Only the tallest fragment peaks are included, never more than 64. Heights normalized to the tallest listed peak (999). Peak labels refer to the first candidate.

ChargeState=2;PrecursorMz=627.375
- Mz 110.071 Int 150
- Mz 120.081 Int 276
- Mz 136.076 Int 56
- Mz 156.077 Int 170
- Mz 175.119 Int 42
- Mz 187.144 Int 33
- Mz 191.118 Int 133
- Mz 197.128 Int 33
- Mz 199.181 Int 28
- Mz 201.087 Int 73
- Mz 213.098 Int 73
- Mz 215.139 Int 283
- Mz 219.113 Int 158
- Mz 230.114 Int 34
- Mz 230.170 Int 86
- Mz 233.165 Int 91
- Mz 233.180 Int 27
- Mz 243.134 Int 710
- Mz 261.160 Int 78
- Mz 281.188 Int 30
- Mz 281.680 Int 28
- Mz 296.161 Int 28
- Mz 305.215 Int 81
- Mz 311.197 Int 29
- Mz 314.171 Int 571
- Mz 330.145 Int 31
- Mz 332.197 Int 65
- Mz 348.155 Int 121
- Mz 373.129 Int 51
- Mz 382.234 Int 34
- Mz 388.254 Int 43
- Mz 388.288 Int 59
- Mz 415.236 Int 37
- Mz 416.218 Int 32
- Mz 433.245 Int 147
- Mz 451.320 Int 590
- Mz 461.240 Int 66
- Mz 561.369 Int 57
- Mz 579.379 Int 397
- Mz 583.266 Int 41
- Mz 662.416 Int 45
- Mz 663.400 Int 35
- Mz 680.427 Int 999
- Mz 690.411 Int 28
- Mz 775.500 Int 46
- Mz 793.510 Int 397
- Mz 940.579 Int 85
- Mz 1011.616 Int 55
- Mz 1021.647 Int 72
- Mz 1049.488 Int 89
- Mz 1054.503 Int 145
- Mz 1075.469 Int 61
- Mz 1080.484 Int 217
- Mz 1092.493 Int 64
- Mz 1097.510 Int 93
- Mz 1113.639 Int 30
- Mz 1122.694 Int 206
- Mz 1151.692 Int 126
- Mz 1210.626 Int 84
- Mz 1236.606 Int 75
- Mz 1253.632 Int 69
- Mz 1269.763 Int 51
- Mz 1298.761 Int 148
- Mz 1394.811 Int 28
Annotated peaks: {"y1": 451.320, "y2": 579.379, "y3": 680.427, "y4": 793.510, "y5": 940.579, "y6": 1011.616, "b2": 243.134, "b3": 314.171, "b4": 461.240, "y2-H2O": 561.369, "y3-H2O": 662.416, "y3-NH3": 663.400, "y4-H2O": 775.500, "y4-H2O^2+": 388.254, "b3-H2O": 296.161, "a2": 215.139, "a4": 433.245, "int AF-CO": 191.118, "int EA": 201.087, "int AF": 219.113, "int TQ": 230.114, "int FL-CO": 233.165, "int FL": 261.160, "int EAF-H2O": 330.145, "int AFL": 332.197, "int EAF": 348.155, "Imm-F": 120.081, "intact tag": 305.215}
First choice: LEAFLTQK[TMTpro]
Assignment confidence: firm
PTMs: a TMTpro tag on K8 | Elemental formula: C52[13C]7H97N11[15N]2O16 | Theoretical neutral mass: 1252.7352 Da | Intensity explained: 68% | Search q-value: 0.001 | Observed mass: 1252.735 Da | Residues whose order the peaks leave open: L1-E2

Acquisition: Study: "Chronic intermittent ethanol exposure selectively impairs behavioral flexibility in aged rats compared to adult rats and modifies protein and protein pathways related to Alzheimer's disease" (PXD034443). Sample origin: Rattus norvegicus. Conditions of this sample: material: hippocampus; time: young adult (8 weeks old at start); tmt mix: ethanol gavage and water gavage rats; fraction: 3. Digested with trypsin. The mass spectrometer was Q Exactive HF.